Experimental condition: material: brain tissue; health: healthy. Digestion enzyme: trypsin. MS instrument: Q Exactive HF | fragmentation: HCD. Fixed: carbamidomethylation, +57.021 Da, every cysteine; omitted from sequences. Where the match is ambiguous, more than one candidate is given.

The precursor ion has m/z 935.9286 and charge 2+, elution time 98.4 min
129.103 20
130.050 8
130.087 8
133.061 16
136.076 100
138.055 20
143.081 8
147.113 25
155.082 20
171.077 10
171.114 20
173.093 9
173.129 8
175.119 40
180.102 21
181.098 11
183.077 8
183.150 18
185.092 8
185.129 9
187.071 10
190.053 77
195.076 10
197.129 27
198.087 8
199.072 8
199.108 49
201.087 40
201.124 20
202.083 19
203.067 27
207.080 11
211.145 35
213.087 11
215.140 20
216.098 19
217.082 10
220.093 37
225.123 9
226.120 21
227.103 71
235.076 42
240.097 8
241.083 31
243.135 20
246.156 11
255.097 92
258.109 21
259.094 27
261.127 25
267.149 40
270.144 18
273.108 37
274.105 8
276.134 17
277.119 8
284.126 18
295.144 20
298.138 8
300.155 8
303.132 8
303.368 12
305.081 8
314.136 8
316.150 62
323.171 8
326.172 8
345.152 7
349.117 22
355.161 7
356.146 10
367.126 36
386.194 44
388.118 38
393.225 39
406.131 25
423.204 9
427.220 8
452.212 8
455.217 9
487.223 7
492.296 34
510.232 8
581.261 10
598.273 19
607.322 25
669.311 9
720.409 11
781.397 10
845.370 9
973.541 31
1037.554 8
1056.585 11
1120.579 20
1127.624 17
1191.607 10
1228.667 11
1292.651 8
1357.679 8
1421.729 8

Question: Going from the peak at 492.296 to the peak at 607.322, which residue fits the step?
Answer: Measured gap 115.026 versus residue mass 115.027: a match to aspartate (D).

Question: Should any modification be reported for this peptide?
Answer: Yes; acetylation on the N-terminus, oxidation on M7 and oxidation on M9.

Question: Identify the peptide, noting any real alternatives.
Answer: [Acetyl]-TELETAM[Oxidation]GM[Oxidation]IIDVFAR
Conf.: 90%
Competing matches: none close

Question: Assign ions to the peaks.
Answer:
175.119 y1 +R
246.156 y2 +A
393.225 y3 +F
492.296 y4 +V
607.322 y5 +D
720.409 y6 +I
1037.554 y9 +GM[Oxidation]I
273.108 b2 +[Acetyl]-TE
386.194 b3 +L
1120.579 y10-CH4SO
255.097 b2-H2O
598.273 b5-H2O
669.311 b6-H2O

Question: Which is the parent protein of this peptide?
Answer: EF-hand domain-containing protein (S100P, A0ABI7YZV3), residues 2 to 17.

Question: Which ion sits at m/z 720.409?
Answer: m/z 720.409 is y6: the last 6 residues (IDVFAR), charge 1+.

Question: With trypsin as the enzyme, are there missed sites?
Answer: No, none.